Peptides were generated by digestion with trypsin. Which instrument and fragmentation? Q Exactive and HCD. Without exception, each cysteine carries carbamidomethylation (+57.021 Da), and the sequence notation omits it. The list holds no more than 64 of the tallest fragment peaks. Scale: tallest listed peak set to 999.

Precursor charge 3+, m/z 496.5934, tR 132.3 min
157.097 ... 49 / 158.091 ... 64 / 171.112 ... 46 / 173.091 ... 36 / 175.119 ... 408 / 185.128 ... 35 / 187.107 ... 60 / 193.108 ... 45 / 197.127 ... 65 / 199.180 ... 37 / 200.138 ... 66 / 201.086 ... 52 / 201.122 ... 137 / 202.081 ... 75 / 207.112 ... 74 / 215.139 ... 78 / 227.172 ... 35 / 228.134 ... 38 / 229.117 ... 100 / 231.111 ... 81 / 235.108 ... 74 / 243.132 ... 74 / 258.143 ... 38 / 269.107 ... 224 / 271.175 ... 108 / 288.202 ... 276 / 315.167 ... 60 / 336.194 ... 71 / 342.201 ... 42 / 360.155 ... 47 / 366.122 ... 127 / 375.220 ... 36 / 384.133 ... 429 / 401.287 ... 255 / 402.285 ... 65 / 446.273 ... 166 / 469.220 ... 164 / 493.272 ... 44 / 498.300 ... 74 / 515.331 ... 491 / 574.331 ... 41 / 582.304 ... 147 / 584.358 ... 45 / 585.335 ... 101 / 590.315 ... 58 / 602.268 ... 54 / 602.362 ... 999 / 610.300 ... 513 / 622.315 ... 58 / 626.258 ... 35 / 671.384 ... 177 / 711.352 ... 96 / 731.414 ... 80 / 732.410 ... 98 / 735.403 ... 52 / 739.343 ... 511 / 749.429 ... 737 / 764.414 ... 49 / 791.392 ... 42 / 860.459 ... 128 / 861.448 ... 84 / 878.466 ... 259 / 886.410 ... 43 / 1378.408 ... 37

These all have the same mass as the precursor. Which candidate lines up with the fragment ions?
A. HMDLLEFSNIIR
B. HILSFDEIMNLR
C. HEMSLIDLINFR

A, peptide HMDLLEFSNIIR.

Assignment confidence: firm
Peak identities:
ion	m/z
y1+	175.12
y2+	288.20
y3+	401.29
y4+	515.33
y5+	602.36
y6+	749.43
y6++	375.22
y7+	878.47
b2+	269.11
b3+	384.13
b5+	610.30
b6+	739.34
b7+	886.41
y1-NH3+	158.09
y2-NH3+	271.18
y4-NH3+	498.30
y5-NH3+	585.34
y6-H2O+	731.41
y6-NH3+	732.41
y7-H2O+	860.46
y7-NH3+	861.45
b3-H2O+	366.12
a5+	582.30
a6+	711.35
internal-NI-CO	200.14
internal-DL-CO	201.12
internal-SN	202.08
internal-FS-CO	207.11
internal-LE-CO	215.14
internal-NI	228.13
internal-DL	229.12
internal-FS	235.11
internal-LE	243.13
internal-SNI	315.17
internal-DLL	342.20
internal-MDL	360.16